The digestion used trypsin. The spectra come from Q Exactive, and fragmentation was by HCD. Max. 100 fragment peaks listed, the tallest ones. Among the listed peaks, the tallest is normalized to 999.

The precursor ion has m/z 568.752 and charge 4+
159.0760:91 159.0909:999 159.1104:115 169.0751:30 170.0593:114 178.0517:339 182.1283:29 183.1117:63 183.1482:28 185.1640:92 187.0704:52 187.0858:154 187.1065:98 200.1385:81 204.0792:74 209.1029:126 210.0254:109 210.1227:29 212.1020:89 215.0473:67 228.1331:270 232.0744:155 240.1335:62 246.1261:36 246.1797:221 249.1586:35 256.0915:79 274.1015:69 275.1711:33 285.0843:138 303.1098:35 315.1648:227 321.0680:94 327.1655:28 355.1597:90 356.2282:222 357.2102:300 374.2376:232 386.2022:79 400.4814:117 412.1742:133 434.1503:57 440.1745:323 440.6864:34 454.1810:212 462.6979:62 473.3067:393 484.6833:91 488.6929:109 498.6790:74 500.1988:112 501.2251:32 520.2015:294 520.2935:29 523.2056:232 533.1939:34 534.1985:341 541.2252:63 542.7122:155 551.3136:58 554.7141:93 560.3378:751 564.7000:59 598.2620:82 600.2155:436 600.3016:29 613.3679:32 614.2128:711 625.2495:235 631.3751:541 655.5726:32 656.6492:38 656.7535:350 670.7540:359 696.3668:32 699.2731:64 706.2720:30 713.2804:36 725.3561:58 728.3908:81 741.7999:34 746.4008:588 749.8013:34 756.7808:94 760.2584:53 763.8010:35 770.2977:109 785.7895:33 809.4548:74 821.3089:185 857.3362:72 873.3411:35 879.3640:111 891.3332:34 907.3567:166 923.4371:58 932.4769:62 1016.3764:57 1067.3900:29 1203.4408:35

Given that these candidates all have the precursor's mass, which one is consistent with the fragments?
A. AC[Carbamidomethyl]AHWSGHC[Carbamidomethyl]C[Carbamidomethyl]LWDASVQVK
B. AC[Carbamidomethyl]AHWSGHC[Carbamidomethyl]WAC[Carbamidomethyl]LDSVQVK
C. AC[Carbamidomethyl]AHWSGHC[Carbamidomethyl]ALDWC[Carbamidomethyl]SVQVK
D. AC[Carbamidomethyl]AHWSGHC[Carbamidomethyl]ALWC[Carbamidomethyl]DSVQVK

AC[Carbamidomethyl]AHWSGHC[Carbamidomethyl]C[Carbamidomethyl]LWDASVQVK, choice A. Matched b and y ions by option: 20 for A, 13 for B, 13 for C and 13 for D.

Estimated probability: 99%
Marked peaks: {"y_2": 246.18, "y_3": 374.24, "y_4": 473.31, "y_5": 560.34, "y_6": 631.38, "y_7": 746.40, "y_8": 932.48, "b_2": 232.07, "b_3": 303.11, "b_4": 440.17, "b_6": 713.28, "b_7": 770.30, "b_8": 907.36, "b_8^2": 454.18, "b_9": 1067.39, "b_9^2": 534.20, "b_10^2": 614.21, "b_11^2": 670.75, "b_12^2": 763.80, "b_13^2": 821.31, "y_3-18": 356.23, "y_3-17": 357.21, "y_6-18": 613.37, "y_7-18": 728.39, "b_15-18^2": 891.33, "a_2": 204.08, "a_4": 412.17, "a_8": 879.36, "int(AS)": 159.08, "int(SV-28)": 159.11, "int(DA)": 187.07, "int(SV)": 187.11, "int(VQ-28)": 200.14, "int(AH)": 209.10, "int(VQ)": 228.13, "int(DAS-18)": 256.09, "int(DAS)": 274.10, "int(SVQ)": 315.16, "int(C[Carbamidomethyl]C[Carbamidomethyl])": 321.07, "int(ASVQ)": 386.20, "int(C[Carbamidomethyl]C[Carbamidomethyl]L)": 434.15, "imm. W": 159.09}